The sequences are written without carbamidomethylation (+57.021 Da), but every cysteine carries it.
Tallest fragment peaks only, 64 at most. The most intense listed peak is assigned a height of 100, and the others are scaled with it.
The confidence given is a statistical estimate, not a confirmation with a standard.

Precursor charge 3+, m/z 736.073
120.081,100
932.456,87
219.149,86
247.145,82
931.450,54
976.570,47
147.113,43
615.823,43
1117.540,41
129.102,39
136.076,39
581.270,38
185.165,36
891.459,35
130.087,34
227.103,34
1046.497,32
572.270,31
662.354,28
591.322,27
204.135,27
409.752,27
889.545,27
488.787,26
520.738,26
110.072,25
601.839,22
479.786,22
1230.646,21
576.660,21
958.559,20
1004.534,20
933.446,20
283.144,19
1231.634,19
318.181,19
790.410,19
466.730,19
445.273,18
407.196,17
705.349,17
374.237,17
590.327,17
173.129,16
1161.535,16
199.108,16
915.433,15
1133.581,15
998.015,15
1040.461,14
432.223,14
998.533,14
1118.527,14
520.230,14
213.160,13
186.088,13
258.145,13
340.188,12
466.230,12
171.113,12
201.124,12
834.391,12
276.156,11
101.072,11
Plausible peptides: {"VIHRLQAASPELTQAAIMEK": "almost certain"}
PTMs: none
Chemical formula: C96H164N28O29S
Explained intensity: 40%
Source protein: Aromatic-L-amino-acid decarboxylase (DDC, P20711)
Observed mass: 2205.197 Da
Order not fixed by the main ion series: V1-I2, H3-Q6, A16-I17
Ion assignments:
* 147.113 = y1
* 276.156 = y2
* 407.196 = y3
* 591.322 = y5
* 662.354 = y6
* 790.410 = y7
* 891.459 = y8
* 1004.534 = y9
* 1133.581 = y10
* 1230.646 = y11
* 615.823 = y11^2
* 213.160 = b2
* 374.237 = b6^2
* 409.752 = b7^2
* 889.545 = b8
* 445.273 = b8^2
* 976.570 = b9
* 488.787 = b9^2
* 601.839 = b11^2
* 129.102 = y1-H2O
* 130.087 = y1-NH3
* 258.145 = y2-H2O
* 958.559 = b9-H2O
* 479.786 = b9-H2O^2
* 185.165 = a2
* 340.188 = internal PEL
* 101.072 = Imm-Q
* 110.072 = Imm-H

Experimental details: The sample under study is from Homo sapiens. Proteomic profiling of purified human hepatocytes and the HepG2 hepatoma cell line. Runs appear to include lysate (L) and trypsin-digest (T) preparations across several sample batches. Experimental condition: method: Q Exactive, LC-MS/MS. Cleaved with trypsin. The fragments were produced by HCD.